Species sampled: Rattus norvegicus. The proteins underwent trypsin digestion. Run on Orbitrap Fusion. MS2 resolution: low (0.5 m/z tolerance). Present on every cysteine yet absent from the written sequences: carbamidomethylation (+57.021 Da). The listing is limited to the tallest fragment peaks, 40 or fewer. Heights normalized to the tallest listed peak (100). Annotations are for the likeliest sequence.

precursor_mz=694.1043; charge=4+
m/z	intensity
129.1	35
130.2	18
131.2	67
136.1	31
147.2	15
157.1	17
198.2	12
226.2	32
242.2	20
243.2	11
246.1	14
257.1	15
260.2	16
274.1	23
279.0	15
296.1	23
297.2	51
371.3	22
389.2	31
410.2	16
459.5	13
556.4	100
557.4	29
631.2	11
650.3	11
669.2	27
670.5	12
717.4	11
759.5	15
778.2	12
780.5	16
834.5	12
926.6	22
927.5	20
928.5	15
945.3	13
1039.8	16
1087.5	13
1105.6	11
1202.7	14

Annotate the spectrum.
147.2 y1, 260.2 y2, 459.5 y4, 556.4 y5, 279.0 y5^2, 926.6 y8, 1202.7 y10, 274.1 b2, 1105.6 b9, 129.1 y1-H2O, 242.2 y2-H2O, 371.3 y3-NH3, 780.5 y7-NH3, 1087.5 b9-H2O, 246.1 a2, 136.1 imm. Y, 557.4 y5 M+1

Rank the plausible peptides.
LCYNSNHESLKPQYLEQLPAQLK
Probability correct: 0.99

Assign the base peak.
The ion y5 accounts for m/z 556.4: the last 5 residues (PAQLK), charge 1+.

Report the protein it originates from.
Glutathione S-transferase Mu 5 (Gstm5, Q9Z1B2), residues 118 to 140.

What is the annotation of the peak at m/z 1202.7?
m/z 1202.7 represents y10, namely the last 10 residues (YLEQLPAQLK), charge 1+.